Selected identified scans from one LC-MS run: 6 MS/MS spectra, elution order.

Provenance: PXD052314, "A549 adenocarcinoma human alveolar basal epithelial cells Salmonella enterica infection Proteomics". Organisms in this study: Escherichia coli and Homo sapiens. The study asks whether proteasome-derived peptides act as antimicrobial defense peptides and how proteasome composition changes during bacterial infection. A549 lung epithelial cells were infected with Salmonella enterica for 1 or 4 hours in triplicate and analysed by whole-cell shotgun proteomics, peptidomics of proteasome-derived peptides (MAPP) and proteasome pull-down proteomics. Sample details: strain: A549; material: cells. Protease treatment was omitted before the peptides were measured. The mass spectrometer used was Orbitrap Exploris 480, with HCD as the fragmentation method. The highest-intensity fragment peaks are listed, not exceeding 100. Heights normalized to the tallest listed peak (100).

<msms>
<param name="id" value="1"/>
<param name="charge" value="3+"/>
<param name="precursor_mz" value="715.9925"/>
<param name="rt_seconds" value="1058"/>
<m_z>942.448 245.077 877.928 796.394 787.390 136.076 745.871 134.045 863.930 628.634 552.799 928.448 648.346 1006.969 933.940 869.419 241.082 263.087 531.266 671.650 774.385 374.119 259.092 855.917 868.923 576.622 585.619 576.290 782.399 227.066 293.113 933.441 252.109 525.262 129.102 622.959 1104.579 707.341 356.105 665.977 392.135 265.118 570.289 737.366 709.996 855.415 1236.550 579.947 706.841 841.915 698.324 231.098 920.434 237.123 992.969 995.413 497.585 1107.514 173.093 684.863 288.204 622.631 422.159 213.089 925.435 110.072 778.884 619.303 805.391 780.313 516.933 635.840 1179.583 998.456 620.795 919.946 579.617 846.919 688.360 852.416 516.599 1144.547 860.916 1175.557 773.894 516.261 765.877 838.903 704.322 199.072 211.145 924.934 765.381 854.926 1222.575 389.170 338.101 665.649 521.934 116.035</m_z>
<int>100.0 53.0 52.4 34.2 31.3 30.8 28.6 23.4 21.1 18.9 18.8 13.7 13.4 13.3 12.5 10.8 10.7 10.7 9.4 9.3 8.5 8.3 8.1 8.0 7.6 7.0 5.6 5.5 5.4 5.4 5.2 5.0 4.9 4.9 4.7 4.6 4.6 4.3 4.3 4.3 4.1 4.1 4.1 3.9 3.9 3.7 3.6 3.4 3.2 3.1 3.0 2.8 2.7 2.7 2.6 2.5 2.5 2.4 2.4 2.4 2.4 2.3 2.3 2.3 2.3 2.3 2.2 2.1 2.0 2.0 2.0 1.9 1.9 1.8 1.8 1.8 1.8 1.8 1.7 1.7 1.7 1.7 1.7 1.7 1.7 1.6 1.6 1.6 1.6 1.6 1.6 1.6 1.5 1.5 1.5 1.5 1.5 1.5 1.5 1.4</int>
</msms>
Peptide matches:
1. KFRTDKGRDPSSDTYEED | 90%
Identified fragments: 134.045 is y1 | 263.087 is y2 | 648.346 is b5 | 552.799 is b9^2+ | 688.360 is b12^2+ | 745.871 is b13^2+ | 796.394 is b14^2+ | 877.928 is b15^2+ | 942.448 is b16^2+ | 1006.969 is b17^2+ | 116.035 is y1-H2O | 245.077 is y2-H2O | 374.119 is y3-H2O | 635.840 is b11-H2O^2+ | 787.390 is b14-H2O^2+ | 868.923 is b15-H2O^2+ | 869.419 is b15-NH3^2+ | 933.441 is b16-H2O^2+ | 933.940 is b16-NH3^2+ | 998.456 is b17-NH3^2+ | 709.996 is parent-H2O^3+ | 213.089 is int(DP) | 231.098 is int(EE-CO) | 237.123 is int(TY-CO) | 241.082 is int(EE-H2O) | 259.092 is int(EE) | 265.118 is int(TY) | 293.113 is int(YE) | 422.159 is int(YEE) | 136.076 is Y immonium

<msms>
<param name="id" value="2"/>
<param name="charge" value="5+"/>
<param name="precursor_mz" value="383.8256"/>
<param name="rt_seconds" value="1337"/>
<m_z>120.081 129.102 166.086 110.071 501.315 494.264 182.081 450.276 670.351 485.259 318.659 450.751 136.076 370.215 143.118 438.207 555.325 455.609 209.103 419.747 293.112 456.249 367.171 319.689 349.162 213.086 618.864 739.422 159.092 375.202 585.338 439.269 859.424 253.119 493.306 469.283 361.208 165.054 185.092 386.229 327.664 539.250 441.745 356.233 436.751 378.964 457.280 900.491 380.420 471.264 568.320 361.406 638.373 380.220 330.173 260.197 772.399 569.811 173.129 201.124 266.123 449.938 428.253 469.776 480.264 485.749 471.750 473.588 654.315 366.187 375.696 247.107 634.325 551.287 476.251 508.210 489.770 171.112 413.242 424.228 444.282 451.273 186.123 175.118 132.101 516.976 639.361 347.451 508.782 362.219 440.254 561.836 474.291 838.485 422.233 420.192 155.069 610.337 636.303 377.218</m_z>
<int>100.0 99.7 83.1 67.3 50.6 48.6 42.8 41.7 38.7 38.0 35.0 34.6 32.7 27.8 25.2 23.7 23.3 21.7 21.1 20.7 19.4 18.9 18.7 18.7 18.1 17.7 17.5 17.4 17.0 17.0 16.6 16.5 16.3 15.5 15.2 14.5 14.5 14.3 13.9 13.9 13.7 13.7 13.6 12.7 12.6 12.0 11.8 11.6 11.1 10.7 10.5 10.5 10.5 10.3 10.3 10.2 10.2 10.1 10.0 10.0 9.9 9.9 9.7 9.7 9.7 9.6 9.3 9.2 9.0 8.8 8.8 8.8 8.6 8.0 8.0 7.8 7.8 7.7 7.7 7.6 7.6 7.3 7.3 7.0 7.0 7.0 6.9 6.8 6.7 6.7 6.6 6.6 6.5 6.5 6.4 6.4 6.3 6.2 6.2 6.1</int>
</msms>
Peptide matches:
1. HAGTALKNGKVVTHGGRVL | 99%
Identified fragments: 132.101 is y1 | 501.315 is y5 | 638.373 is y6 | 319.689 is y6^2+ | 739.422 is y7 | 370.215 is y7^2+ | 838.485 is y8 | 419.747 is y8^2+ | 469.283 is y9^2+ | 561.836 is y11^2+ | 618.864 is y12^2+ | 455.609 is y13^3+ | 493.306 is y14^3+ | 516.976 is y15^3+ | 209.103 is b2 | 266.123 is b3 | 367.171 is b4 | 438.207 is b5 | 551.287 is b6 | 489.770 is b10^2+ | 639.361 is b13^2+ | 361.208 is y7-H2O^2+ | 610.337 is y12-NH3^2+ | 349.162 is b4-H2O | 420.192 is b5-H2O | 380.220 is parent-H2O^5+ | 380.420 is parent-NH3^5+ | 110.071 is H immonium

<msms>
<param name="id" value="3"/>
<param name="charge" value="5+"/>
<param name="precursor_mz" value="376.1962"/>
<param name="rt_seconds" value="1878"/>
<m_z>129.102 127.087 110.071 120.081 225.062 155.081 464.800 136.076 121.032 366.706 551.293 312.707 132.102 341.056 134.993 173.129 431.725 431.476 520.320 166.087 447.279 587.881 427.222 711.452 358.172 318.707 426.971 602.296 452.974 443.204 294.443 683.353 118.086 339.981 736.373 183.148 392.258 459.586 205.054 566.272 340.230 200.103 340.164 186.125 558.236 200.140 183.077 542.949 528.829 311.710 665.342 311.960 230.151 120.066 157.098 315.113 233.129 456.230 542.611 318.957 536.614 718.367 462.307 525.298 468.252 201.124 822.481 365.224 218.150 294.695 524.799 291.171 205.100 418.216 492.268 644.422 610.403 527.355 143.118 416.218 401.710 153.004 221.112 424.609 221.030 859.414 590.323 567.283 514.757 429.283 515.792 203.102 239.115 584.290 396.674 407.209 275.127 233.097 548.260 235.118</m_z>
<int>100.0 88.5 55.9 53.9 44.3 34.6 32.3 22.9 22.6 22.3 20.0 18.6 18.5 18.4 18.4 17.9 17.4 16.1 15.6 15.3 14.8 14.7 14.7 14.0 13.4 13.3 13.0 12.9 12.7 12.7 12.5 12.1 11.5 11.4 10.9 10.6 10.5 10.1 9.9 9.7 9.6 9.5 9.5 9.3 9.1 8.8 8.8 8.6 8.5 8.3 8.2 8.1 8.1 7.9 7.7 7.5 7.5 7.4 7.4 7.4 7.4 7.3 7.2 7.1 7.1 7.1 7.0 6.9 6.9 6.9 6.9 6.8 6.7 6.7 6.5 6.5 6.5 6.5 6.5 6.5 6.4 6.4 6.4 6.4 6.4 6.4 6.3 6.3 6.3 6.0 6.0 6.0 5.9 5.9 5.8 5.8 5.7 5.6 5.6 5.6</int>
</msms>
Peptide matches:
1. GPPGCGKTMLAKAVAHHTT | 99%
Identified fragments: 120.066 is y1 | 221.112 is y2 | 358.172 is y3 | 566.272 is y5 | 665.342 is y6 | 736.373 is y7 | 468.252 is y9^2+ | 524.799 is y10^2+ | 590.323 is y11^2+ | 542.611 is y16^3+ | 155.081 is b2 | 203.102 is y2-H2O | 340.164 is y3-H2O | 239.115 is y4-H2O^2+ | 548.260 is y5-H2O | 718.367 is y7-H2O | 515.792 is y10-H2O^2+ | 683.353 is b15-NH3^2+ | 127.087 is a2 | 315.113 is int(PGCG) | 443.204 is int(PGCGK) | 110.071 is H immonium | 525.298 is y10^2+ M+1 | 542.949 is y16^3+ M+1

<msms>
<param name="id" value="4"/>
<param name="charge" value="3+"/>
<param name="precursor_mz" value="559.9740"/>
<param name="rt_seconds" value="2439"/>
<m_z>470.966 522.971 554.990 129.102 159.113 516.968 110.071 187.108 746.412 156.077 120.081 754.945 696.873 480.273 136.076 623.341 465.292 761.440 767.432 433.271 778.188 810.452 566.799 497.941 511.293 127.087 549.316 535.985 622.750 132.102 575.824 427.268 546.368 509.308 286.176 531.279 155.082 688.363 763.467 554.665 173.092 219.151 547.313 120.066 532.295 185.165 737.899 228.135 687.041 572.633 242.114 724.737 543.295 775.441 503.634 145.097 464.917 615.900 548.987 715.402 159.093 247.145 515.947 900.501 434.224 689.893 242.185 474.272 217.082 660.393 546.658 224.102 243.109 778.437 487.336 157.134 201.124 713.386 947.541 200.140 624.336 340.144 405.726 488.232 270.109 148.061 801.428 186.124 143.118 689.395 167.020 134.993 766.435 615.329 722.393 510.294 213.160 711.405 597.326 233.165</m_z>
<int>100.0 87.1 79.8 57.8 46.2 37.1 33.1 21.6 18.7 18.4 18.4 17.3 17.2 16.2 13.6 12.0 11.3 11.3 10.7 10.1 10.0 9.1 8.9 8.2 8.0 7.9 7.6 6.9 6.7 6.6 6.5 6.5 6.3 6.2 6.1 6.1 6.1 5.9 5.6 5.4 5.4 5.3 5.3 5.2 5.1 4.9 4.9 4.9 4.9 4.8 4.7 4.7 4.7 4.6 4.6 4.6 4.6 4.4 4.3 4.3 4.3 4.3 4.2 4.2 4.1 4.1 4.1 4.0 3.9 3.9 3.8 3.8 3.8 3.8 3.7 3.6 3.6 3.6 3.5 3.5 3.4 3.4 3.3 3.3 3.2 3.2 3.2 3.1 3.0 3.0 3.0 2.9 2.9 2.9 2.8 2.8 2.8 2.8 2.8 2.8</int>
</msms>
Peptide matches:
1. SVVFIKNRLYTNSH | 90%
Identified fragments: 156.077 is y1 | 243.109 is y2 | 566.799 is y9^2+ | 623.341 is y10^2+ | 696.873 is y11^2+ | 464.917 is y11^3+ | 746.412 is y12^2+ | 497.941 is y12^3+ | 187.108 is b2 | 286.176 is b3 | 688.363 is y11-NH3^2+ | 737.899 is y12-NH3^2+ | 159.113 is a2 | 110.071 is H immonium | 120.081 is F immonium | 136.076 is Y immonium

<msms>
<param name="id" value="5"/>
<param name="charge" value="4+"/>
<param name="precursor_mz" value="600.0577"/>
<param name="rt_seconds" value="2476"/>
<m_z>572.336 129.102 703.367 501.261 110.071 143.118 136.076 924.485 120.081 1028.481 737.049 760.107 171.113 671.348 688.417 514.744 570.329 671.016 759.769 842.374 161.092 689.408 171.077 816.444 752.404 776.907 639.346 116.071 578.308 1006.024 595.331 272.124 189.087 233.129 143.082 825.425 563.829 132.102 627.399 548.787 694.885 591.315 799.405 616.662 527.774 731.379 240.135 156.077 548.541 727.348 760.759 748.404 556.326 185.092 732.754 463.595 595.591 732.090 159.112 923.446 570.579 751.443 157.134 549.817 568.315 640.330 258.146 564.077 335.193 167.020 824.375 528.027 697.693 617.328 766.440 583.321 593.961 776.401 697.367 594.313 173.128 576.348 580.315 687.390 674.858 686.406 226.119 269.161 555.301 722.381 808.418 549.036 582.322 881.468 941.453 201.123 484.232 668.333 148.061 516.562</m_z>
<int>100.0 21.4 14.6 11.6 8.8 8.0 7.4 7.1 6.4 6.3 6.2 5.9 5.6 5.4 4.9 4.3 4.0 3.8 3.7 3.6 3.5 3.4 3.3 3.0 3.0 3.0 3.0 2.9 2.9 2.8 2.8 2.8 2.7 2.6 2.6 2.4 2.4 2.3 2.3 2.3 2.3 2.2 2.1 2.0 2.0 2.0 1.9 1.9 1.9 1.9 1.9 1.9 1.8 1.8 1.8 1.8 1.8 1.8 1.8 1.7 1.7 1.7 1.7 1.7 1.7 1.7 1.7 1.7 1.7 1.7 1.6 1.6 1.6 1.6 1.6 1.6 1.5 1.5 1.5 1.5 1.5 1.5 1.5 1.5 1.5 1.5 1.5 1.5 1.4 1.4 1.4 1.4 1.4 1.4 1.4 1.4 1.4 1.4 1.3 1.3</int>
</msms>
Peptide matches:
1. STTPYSEKDTKQILRIRCEE | 90%
Identified fragments: 148.061 is y1 | 580.315 is y9^2+ | 694.885 is y11^2+ | 463.595 is y11^3+ | 752.404 is y12^2+ | 816.444 is y13^2+ | 924.485 is y15^2+ | 616.662 is y15^3+ | 1006.024 is y16^2+ | 671.016 is y16^3+ | 703.367 is y17^3+ | 527.774 is y17^4+ | 737.049 is y18^3+ | 189.087 is b2 | 171.077 is b2-H2O | 272.124 is b3-H2O | 161.092 is a2 | 136.076 is Y immonium | 528.027 is y17^4+ M+1 | 671.348 is y16^3+ M+1

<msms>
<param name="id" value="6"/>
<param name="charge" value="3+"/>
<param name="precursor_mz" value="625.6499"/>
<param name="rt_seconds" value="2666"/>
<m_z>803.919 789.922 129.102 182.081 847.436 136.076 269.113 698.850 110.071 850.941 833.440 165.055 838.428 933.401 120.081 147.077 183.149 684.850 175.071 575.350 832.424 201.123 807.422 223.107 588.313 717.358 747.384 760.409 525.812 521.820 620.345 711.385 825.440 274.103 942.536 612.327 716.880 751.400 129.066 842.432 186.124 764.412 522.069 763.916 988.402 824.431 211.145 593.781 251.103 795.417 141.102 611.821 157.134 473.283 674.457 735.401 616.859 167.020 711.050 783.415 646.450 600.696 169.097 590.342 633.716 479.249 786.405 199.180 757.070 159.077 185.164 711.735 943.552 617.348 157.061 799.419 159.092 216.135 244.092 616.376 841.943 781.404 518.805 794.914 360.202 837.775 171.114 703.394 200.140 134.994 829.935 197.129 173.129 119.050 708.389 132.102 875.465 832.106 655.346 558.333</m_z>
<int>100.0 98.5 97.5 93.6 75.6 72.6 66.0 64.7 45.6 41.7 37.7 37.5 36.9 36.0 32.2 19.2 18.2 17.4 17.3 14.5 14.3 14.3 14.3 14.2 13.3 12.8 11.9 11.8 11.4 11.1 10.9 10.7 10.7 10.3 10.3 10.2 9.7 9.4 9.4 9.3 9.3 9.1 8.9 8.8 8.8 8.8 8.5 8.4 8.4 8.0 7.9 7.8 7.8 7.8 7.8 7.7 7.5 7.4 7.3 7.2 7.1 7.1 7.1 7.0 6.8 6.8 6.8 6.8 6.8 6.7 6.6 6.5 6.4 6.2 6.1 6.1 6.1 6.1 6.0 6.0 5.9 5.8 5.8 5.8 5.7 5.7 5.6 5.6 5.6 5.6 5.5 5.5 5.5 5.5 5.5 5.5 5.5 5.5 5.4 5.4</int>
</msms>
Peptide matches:
1. SSSSGGRGGAEPRPLPLSY | 99%
Identified fragments: 182.081 is y1 | 269.113 is y2 | 479.249 is y4 | 942.536 is y8 | 735.401 is y14^2+ | 763.916 is y15^2+ | 807.422 is y16^2+ | 850.941 is y17^2+ | 175.071 is b2 | 933.401 is b11 | 593.781 is b13^2+ | 698.850 is b15^2+ | 747.384 is b16^2+ | 803.919 is b17^2+ | 847.436 is b18^2+ | 251.103 is y2-H2O | 841.943 is y17-H2O^2+ | 842.432 is y17-NH3^2+ | 157.061 is b2-H2O | 244.092 is b3-H2O | 794.914 is b17-H2O^2+ | 795.417 is b17-NH3^2+ | 838.428 is b18-H2O^2+ | 147.077 is a2 | 129.066 is int(GA) | 173.129 is int(LS-CO) | 183.149 is int(PL-CO) | 201.123 is int(LS) | 211.145 is int(PL) | 136.076 is Y immonium | 764.412 is y15^2+ M+1